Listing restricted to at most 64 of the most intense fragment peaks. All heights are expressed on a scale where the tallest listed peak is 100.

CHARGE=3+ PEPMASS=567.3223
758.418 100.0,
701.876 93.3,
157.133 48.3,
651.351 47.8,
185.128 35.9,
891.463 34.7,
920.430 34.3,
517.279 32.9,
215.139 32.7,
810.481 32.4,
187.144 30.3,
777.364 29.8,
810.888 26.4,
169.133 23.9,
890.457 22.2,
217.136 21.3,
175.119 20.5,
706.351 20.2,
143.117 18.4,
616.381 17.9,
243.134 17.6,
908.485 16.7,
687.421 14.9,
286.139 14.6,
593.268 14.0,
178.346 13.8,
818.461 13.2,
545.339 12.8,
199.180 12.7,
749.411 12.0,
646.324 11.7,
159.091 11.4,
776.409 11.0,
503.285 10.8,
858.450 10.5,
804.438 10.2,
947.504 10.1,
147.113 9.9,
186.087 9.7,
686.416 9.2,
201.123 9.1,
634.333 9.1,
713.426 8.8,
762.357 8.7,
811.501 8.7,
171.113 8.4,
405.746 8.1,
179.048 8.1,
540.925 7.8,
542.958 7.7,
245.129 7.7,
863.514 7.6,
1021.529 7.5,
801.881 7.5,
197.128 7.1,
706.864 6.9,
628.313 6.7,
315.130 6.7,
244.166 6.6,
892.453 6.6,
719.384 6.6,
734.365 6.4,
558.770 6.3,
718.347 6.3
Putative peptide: ALLTGYRDPPAGISIR
P(correct): 99%
Molecular formula: C76H126N22O22 | Calculated monoisotopic mass: 1698.9417 Da | Precursor error: +2.0 ppm | Cleavages seen: 8 of 15 | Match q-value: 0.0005 | Termini: one end was not made by the enzyme
Peak annotations:
- internal-GI-CO, 143.117
- a2, 157.133
- internal-GI, 171.113
- y1, 175.119
- b2, 185.128
- internal-LT-CO, 187.144
- internal-LT-H2O, 197.128
- internal-IS, 201.123
- internal-LT, 215.139
- y8++, 405.746
- y5, 545.339
- y6, 616.381
- y12++, 651.351
- y13++, 701.876
- y7, 713.426
- y14-H2O++, 749.411
- y14++, 758.418
- y8, 810.481
- y9-NH3, 908.485

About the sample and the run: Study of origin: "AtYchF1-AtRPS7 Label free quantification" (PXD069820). Organism of origin: Arabidopsis thaliana. The sample: material: whole seedlings; time: 11 days old. The protease used was trypsin. How were the spectra acquired? On Orbitrap Fusion Lumos, using HCD.